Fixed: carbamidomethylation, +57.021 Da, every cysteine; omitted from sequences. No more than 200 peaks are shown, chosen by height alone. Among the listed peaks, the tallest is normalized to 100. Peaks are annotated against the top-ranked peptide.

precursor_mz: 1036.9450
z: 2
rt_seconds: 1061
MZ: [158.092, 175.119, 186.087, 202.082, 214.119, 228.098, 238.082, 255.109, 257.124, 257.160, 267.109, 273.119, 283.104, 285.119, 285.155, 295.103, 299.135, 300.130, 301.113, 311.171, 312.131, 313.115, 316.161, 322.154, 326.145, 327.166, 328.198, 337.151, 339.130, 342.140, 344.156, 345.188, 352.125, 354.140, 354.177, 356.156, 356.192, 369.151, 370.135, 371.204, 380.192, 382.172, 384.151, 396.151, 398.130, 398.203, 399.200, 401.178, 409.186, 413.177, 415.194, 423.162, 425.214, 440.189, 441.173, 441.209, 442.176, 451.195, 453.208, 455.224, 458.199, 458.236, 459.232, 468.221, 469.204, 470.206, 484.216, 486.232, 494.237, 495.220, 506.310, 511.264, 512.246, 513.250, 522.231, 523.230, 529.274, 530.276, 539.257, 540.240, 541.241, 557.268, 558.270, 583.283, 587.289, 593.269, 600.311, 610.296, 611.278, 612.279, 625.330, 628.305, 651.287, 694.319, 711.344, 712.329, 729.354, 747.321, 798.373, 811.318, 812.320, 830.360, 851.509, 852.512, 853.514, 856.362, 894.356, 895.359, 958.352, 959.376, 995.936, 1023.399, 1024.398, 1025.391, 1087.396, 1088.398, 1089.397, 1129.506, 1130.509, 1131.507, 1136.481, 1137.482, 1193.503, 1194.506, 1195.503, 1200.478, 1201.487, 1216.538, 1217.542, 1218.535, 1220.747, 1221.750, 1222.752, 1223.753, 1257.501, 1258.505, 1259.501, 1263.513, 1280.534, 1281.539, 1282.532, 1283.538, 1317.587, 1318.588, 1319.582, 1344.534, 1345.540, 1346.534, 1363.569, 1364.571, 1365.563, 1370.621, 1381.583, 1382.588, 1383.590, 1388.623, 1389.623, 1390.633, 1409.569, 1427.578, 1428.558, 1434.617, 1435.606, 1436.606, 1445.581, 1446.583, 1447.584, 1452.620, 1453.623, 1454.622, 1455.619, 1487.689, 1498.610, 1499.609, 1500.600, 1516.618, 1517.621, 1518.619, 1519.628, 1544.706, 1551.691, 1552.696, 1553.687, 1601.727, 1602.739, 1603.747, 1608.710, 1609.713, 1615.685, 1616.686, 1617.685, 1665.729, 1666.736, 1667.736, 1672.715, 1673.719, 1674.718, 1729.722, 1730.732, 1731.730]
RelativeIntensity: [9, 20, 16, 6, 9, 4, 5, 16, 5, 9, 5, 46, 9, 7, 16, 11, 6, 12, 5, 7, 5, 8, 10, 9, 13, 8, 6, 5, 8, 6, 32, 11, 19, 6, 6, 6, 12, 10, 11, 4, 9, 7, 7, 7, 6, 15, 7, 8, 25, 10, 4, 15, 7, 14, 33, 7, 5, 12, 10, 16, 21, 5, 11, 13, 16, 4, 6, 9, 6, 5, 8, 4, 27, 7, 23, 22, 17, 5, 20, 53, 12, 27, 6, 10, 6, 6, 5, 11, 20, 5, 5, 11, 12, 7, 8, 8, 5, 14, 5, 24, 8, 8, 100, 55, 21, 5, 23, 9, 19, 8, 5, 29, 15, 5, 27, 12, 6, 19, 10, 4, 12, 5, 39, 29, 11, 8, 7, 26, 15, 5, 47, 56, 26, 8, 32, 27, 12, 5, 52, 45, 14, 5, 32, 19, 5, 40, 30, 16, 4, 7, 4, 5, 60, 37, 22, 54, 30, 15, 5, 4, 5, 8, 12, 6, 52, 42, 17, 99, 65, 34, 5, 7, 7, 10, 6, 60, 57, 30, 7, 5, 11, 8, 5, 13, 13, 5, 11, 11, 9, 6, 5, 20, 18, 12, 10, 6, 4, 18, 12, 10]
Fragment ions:
175.119  y1 +R
322.154  y2 +M[Oxidation]
409.186  y3 +S
651.287  y5 +QN
811.318  y6 +C
958.352  y7 +M[Oxidation]
1087.396  y8 +E
1200.478  y9 +L
1257.501  y10 +G
1344.534  y11 +S
1445.581  y12 +T
1516.618  y13 +A
1615.685  y14 +V
1672.715  y15 +G
1729.722  y16 +G
273.119  b3 +ASN
344.156  b4 +A
401.178  b5 +G
458.199  b6 +G
557.268  b7 +V
628.305  b8 +A
729.354  b9 +T
158.092  y1-NH3
345.188  y3-CH4SO
459.232  y4-CH4SO
587.289  y5-CH4SO
747.321  y6-CH4SO
894.356  y7-CH4SO
1023.399  y8-CH4SO
1136.481  y9-CH4SO
1193.503  y10-CH4SO
1280.534  y11-CH4SO
1381.583  y12-CH4SO
1427.578  y12-H2O
1428.558  y12-NH3
1452.620  y13-CH4SO
1498.610  y13-H2O
1551.691  y14-CH4SO
1608.710  y15-CH4SO
1665.729  y16-CH4SO
856.362  y16-H2O++
255.109  b3-H2O
326.145  b4-H2O
384.151  b5-NH3
440.189  b6-H2O
441.173  b6-NH3
539.257  b7-H2O
540.240  b7-NH3
610.296  b8-H2O
611.278  b8-NH3
711.344  b9-H2O
712.329  b9-NH3
798.373  b10-H2O
316.161  a4
529.274  a7
600.311  a8
186.087  int. AGG
214.119  int. GGV
285.155  int. AGGV
300.130  int. NAGG
442.176  b6-NH3 isotope
530.276  a7 isotope
541.241  b7-NH3 isotope
558.270  b7 isotope
612.279  b8-NH3 isotope
812.320  y6 isotope
895.359  y7-CH4SO isotope
1024.398  y8-CH4SO isotope
1088.398  y8 isotope
1089.397  y8 2nd isotope
1137.482  y9-CH4SO isotope
1194.506  y10-CH4SO isotope
1195.503  y10-CH4SO 2nd isotope
1201.487  y9 isotope
1258.505  y10 isotope
1259.501  y10 2nd isotope
1281.539  y11-CH4SO isotope
1282.532  y11-CH4SO 2nd isotope
1283.538  y11-CH4SO 3rd isotope
1345.540  y11 isotope
1346.534  y11 2nd isotope
1382.588  y12-CH4SO isotope
1383.590  y12-CH4SO 2nd isotope
1446.583  y12 isotope
1447.584  y12 2nd isotope
1453.623  y13-CH4SO isotope
1454.622  y13-CH4SO 2nd isotope
1455.619  y13-CH4SO 3rd isotope
1499.609  y13-H2O isotope
1500.600  y13-H2O 2nd isotope
1517.621  y13 isotope
1518.619  y13 2nd isotope
1519.628  y13 3rd isotope
1552.696  y14-CH4SO isotope
1553.687  y14-CH4SO 2nd isotope
1609.713  y15-CH4SO isotope
1616.686  y14 isotope
1617.685  y14 2nd isotope
1666.736  y16-CH4SO isotope
1667.736  y16-CH4SO 2nd isotope
1673.719  y15 isotope
1674.718  y15 2nd isotope
1730.732  y16 isotope
1731.730  y16 2nd isotope
Hits:
- ASNAGGVATSGLEM[Oxidation]CQNSM[Oxidation]R [secure]
Formula: C78H133N27O33S3 | Precursor mass error: +1.6 ppm | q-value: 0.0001 | Protein match: Glutamate dehydrogenase (Cthe_0374, A3DCD3) | Location: 368-387 | Organism: Acetivibrio thermocellus | Observed mass: 2071.875 Da

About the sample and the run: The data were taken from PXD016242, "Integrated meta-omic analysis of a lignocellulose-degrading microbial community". Sample conditions: organism: SEM1b microbial consortium (Ruminiclostridium thermocellum, Coprothermobacter proteolyticus, Methanothermobacter thermautotrophicus and others); material: cells from culture; medium: spruce cellulose medium; time: 23 h. Protein cleavage by trypsin. Measured on Q Exactive (HCD).